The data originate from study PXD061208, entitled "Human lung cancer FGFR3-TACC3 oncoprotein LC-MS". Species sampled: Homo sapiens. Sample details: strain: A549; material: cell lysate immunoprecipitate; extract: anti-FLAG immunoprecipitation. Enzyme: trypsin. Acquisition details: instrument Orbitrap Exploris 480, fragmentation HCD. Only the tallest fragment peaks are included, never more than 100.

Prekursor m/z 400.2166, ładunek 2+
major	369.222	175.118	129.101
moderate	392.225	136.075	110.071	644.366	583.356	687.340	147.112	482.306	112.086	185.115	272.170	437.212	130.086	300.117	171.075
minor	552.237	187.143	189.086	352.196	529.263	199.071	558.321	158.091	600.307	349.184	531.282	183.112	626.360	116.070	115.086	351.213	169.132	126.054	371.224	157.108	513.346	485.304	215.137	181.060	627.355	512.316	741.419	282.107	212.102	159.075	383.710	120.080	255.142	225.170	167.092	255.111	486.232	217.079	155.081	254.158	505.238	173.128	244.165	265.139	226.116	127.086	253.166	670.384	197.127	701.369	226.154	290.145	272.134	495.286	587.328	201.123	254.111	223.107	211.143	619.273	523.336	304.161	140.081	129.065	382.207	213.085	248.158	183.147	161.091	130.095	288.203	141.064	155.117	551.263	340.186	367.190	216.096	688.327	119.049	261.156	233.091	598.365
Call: ESTLPPR (0.99)
Modifications: none
Formula: C34H58N10O12
Calculated mass: 798.4236 Da
Precursor mass error: -6.1 ppm
Share of listed intensity explained: 36%
Backbone bonds with an ion: 6 of 6
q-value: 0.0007
Protein match: Protein PRRC2C (PRRC2C, Q9Y520)
Organism: Homo sapiens
Precursor neutral mass: 798.419 Da
Fragment assignments: y3 at 369.22 | y1 at 175.12 | y5 at 583.36 | y4 at 482.31 | imm. R-17 at 112.09 | y2 at 272.17 | b3-18 at 300.12 | a2 at 189.09 | y3-17 at 352.20 | b2-18 at 199.07 | y1-17 at 158.09 | y3-18 at 351.21 | y1-18 at 157.11 | y2-17 at 255.14 | b2 at 217.08 | y2-18 at 254.16 | y6 at 670.38